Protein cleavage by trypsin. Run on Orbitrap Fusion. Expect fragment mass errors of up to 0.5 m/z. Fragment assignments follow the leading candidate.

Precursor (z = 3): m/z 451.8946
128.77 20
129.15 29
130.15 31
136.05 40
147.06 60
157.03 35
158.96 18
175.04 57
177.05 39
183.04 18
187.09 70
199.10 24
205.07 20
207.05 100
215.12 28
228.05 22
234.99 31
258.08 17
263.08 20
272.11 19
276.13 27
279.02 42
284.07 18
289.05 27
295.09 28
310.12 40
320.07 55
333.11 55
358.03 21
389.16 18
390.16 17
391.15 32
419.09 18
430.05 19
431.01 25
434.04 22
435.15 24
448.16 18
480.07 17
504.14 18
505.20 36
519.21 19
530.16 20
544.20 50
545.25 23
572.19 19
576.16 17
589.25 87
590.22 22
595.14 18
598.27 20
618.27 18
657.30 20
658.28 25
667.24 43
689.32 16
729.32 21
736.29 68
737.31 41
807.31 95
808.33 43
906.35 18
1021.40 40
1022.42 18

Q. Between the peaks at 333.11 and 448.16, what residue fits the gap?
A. It works out to 115.05, which fits aspartate (D) (residue mass 115.03).

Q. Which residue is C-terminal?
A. R, arginine.

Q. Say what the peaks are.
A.
mz,ion
175.04,y1
289.05,y2
589.25,y4
295.09,y4++
736.29,y5
807.31,y6
906.35,y7
1021.40,y8
333.11,b3
448.16,b4
618.27,b6
310.12,b6++
157.03,y1-H2O
272.11,y2-NH3
435.15,y3-NH3
572.19,y4-NH3
430.05,b4-H2O
136.05,imm. Y
737.31,y5 13C
808.33,y6 13C
1022.42,y8 13C

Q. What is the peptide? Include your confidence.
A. KGFDVAFHYNR
Match confidence: very high, 99%